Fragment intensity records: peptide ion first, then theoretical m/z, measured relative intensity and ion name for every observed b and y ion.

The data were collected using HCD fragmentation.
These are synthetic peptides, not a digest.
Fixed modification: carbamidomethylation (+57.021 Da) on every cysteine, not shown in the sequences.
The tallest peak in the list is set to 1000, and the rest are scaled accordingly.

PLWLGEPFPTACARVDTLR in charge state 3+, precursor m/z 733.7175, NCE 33
(175.119 120) y1;(211.144 370) b2;(288.203 10) y2;(389.251 250) y3;(397.223 360) b3;(504.278 10) y4;(510.307 100) b4;(567.329 30) b5;
(603.346 10) y5;(630.330 140) y11++;(696.372 40) b6;(703.864 30) y12++;(752.390 1000) y13++;(816.912 100) y14++;(845.422 910) y15++;(901.965 470) y16++;
(995.004 380) y17++;(1051.546 60) y18++;(1259.652 20) y11

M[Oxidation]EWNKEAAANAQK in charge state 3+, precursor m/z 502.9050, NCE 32
(147.113 510) y1;(266.148 30) y5++;(275.171 260) y2;(277.085 320) b2;(301.666 70) y6++;(337.185 30) y7++;(346.208 300) y3;(417.676 170) b6++;
(453.195 140) b7++;(460.251 670) y4;(463.165 160) b3;(465.754 130) y9++;(488.713 50) b8++;(522.775 230) y10++;(531.289 940) y5;(577.208 130) b4;
(581.253 30) b10++;(602.326 980) y6;(615.815 310) y11++;(673.363 1000) y7;(680.336 130) y12++;(705.302 40) b5;(802.405 380) y8;(834.345 100) b6;
(905.382 110) b7;(930.500 80) y9;(976.419 40) b8;(1044.543 40) y10

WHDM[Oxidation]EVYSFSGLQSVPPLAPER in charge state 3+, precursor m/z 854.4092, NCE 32
(175.119 40) y1;(324.146 30) b2;(341.698 70) y6++;(390.224 230) y7++;(401.214 60) y3;(472.251 60) y4;(585.336 20) y5;(678.272 10) b11++;
(682.388 100) y6;(715.250 30) b5;(779.441 1000) y7;(814.319 80) b6;(878.509 60) y8;(965.541 110) y9;(977.382 60) b7;(1064.414 30) b8;
(1093.600 50) y10;(1211.483 20) b9;(1298.515 20) b10;(1355.536 50) b11;(1468.620 20) b12

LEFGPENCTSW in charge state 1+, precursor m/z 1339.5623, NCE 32
(205.097 120) y1;(243.134 240) b2;(292.129 150) y2;(393.177 60) y3;(447.224 100) b4;(553.208 200) y4;(667.250 180) y5;(673.319 280) b6;
(787.362 260) b7;(893.346 1000) y7;(947.393 210) b8;(950.367 600) y8;(1048.440 80) b9;(1097.436 320) y9

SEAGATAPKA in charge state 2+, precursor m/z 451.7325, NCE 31
(217.082 820) b2;(218.150 120) y2;(288.119 80) b3;(315.203 1000) y3;(345.140 20) b4;(386.240 180) y4;(487.287 140) y5;(558.325 70) y6;
(615.346 380) y7;(686.383 720) y8;(813.410 30) b9;(815.426 20) y9